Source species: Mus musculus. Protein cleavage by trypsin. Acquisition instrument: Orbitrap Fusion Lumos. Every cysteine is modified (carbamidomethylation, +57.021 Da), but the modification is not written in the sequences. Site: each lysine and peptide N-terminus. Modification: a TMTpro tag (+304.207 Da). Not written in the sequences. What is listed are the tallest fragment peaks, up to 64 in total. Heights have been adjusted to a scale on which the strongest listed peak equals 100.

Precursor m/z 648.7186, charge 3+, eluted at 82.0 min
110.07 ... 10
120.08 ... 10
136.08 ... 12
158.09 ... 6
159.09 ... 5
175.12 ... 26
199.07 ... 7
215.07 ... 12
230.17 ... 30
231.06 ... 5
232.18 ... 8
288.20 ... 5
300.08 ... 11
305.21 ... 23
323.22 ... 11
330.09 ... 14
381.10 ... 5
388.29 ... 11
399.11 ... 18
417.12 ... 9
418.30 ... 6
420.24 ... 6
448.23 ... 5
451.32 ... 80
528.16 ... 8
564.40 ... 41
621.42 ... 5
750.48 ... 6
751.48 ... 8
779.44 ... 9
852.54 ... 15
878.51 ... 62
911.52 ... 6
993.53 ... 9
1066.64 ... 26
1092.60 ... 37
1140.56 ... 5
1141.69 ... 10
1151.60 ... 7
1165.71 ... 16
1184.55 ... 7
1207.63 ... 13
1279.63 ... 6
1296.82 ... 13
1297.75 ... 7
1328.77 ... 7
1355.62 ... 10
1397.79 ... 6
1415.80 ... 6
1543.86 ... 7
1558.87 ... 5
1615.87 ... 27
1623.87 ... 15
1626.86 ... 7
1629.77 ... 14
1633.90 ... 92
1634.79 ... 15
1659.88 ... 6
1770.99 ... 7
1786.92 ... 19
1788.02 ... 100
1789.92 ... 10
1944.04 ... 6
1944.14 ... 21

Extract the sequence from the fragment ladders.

The precursor has m/z 648.7186 and charge 3+, which gives a neutral mass of 1943.134 Da.

The y ladder begins at 19.018 (water plus a proton) and is read from the C-terminus:
y1 175.12: +156.10 = R
y2 288.20: +113.08 = L/I
y? 779.44: +491.24 = an open gap
y? 878.51: +99.07 = V
y? 993.53: +115.02 = D
y? 1092.60: +99.07 = V
y? 1207.63: +115.03 = D
From: last y ion; to: whole peptide (MH+); difference: 736.51 = K(+304.21) with the terminal +304.21

The b ions, taken from the N-terminus, build up from a proton (1.007):
b2 852.54: +851.53 = maybe D + K(+304.21), after taking off the terminal +304.21; order not shown
b4 1066.64: +214.10 = maybe D + V; order not shown
b5 1165.71: +99.07 = V
b6 1328.77: +163.06 = Y
b7 1415.80: +87.03 = S
b8 1543.86: +128.06 = Q
Gap from the last b ion to MH+ - H2O: 382.27 = an open gap

Joining the ladders at b 1543.86 and y 288.20: 113.09 = L/I

The matched sequence, KDVDVYSQILR, has a theoretical mass of 1943.134 Da. Caveat: nothing in these steps tells L from I.

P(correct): 0.99
Labelled peaks:
| m/z | ion |
|---|---|
| 136.08 | immonium Y |
| 158.09 | y1-NH3 |
| 175.12 | y1 |
| 288.20 | y2 |
| 305.21 | tag ion |
| 779.44 | y6 |
| 852.54 | b2 |
| 878.51 | y7 |
| 993.53 | y8 |
| 1066.64 | b4 |
| 1092.60 | y9 |
| 1165.71 | b5 |
| 1207.63 | y10 |
| 1328.77 | b6 |
| 1397.79 | b7-H2O |
| 1415.80 | b7 |
| 1543.86 | b8 |
| 1944.14 | parent |